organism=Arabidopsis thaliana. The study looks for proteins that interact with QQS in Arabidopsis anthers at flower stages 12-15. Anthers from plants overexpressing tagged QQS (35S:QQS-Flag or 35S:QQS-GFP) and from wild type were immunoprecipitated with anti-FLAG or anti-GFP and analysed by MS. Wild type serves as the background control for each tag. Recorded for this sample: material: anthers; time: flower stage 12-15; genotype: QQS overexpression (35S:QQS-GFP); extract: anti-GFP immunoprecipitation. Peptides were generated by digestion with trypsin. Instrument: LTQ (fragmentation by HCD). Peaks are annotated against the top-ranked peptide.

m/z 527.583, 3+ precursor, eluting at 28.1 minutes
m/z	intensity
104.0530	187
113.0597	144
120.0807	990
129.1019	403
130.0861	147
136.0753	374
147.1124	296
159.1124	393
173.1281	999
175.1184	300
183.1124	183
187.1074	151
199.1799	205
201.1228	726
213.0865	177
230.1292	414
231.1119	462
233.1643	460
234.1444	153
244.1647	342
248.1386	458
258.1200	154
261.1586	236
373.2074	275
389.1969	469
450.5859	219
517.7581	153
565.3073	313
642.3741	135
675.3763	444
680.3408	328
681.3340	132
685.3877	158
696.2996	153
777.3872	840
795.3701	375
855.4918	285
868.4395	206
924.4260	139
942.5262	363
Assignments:
175.1184,y1+
230.1292,y3++
120.0807,F immonium
Suggested sequence: VNGAVETC[+57.0215]FGSFHR
Conf.: 0.40
Alternative assignments: IYESHVGM[+15.9949]SSTEPK, 0.05
More than one peptide fits the precursor and some of the fragments.